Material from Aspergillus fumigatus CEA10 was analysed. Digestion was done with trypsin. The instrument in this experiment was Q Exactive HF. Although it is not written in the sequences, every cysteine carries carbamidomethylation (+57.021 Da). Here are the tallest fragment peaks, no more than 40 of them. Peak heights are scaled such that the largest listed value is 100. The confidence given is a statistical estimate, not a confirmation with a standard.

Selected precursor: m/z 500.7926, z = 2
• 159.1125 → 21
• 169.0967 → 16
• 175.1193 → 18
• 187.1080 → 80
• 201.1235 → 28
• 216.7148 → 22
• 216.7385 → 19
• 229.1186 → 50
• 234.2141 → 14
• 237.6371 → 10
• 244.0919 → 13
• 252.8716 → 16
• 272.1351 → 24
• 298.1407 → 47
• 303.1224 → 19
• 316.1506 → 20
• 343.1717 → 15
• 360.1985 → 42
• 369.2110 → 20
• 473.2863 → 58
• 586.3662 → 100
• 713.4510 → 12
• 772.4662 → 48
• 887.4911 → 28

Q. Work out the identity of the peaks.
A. {"internal SV-CO": 159.1125, "internal SV-H2O": 169.0967, "y1": 175.1193, "internal SV": 187.1080, "a2": 201.1235, "b2": 229.1186, "y2-NH3": 272.1351, "b3-H2O": 298.1407, "b3": 316.1506, "y3-NH3": 343.1717, "y3": 360.1985, "y4": 473.2863, "y5": 586.3662, "y7": 772.4662, "y8": 887.4911}

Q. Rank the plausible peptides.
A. LDSVLIANR
Posterior probability: 0.99
Alternative assignments: none in contention

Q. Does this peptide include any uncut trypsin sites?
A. The peptide contains none.